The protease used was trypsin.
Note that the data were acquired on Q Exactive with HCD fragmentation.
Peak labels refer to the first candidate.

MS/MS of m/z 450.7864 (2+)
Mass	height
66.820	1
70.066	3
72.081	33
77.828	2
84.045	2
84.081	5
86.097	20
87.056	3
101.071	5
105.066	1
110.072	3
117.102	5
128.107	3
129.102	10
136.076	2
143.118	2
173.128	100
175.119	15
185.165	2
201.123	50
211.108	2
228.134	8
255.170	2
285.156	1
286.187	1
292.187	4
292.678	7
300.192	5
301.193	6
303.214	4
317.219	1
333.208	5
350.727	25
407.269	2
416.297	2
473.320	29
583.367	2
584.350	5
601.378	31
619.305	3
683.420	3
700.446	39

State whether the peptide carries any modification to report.
Negative.

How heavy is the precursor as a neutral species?
That works out to 899.558 Da: (m/z − 1.00728) × 2.

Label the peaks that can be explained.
{"72.081": "imm V", "84.045": "imm Q-NH3", "84.081": "imm K-NH3", "86.097": "imm L/I", "101.071": "imm Q", "173.128": "a2", "175.119": "y1", "201.123": "b2", "228.134": "VQ internal", "285.156": "VQG internal", "286.187": "y2-NH3", "292.678": "y5-NH3++", "300.192": "b3", "301.193": "y5++", "303.214": "y2", "350.727": "y6++", "407.269": "y7++", "416.297": "y3", "473.320": "y4", "584.350": "y5-NH3", "601.378": "y5", "683.420": "y6-NH3", "700.446": "y6"}

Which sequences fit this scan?
SIVQGIKR
Certainty: 0.99

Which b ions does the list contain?
b2 and b3.